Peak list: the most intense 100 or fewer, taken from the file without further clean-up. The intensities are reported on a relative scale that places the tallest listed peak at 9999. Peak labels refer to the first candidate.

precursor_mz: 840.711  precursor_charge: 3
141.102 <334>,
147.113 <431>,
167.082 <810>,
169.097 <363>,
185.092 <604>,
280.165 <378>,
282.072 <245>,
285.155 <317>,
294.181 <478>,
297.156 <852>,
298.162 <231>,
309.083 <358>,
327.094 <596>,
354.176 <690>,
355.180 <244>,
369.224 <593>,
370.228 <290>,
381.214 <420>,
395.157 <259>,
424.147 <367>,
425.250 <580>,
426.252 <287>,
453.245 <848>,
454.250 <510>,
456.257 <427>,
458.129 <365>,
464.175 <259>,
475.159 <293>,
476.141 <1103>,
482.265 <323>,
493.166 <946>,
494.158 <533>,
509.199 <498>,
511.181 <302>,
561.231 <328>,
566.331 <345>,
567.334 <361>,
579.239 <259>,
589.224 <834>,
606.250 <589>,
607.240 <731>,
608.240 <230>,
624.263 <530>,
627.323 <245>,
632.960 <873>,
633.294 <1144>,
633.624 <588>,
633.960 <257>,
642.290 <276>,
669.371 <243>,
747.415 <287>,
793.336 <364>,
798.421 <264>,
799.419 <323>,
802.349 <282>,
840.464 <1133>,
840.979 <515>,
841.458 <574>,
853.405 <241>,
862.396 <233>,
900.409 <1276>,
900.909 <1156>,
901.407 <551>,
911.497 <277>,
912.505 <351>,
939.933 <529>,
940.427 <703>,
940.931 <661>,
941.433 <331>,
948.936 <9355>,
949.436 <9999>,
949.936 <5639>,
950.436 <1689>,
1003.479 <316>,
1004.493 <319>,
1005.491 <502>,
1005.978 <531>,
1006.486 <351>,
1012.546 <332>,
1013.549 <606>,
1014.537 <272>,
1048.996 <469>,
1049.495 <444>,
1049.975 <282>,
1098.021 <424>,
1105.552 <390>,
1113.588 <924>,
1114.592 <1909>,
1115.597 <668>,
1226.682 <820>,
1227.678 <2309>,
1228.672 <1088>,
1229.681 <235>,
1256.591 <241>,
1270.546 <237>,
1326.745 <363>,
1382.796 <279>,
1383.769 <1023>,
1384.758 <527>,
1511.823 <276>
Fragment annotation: 147.113 is y1, 294.181 is y2, 381.214 is y3, 482.265 is y4, 642.290 is y5, 1270.546 is y11, 900.409 is y15^2, 948.936 is y16^2, 1048.996 is y18^2, 327.094 is b3, 424.147 is b4, 511.181 is b5, 624.263 is b6, 940.427 is y16-NH3^2, 309.083 is b3-H2O, 493.166 is b5-H2O, 494.158 is b5-NH3, 606.250 is b6-H2O, 607.240 is b6-NH3, 627.323 is int PPFER, 608.240 is b6-NH3 isotope, 900.909 is y15^2 isotope, 901.407 is y15^2 2nd isotope, 940.931 is y16-NH3^2 isotope, 941.433 is y16-NH3^2 2nd isotope, 949.436 is y16^2 isotope, 949.936 is y16^2 2nd isotope, 950.436 is y16^2 3rd isotope, 1049.495 is y18^2 isotope
Suggested sequence: D[-18.0106]DNPSLPPFERPEAEAMC[+57.0215]TSFK (45%); else DD[-18.0106]NPSLPPFERPEAEAMC[+57.0215]TSFK (45%)
Protein match: Albumin (Alb, P07724)
Protein positions: 131-152

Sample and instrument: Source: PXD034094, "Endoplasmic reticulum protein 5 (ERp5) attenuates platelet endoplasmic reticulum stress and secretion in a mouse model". Organism of origin: Mus musculus. Recorded for this sample: genotype: wild type; material: platelet releasate; treatment: thrombin 0.5 U/ml; time: 5 min; sex: male. Enzyme: trypsin. Note that the data were acquired on Q Exactive HF with HCD fragmentation.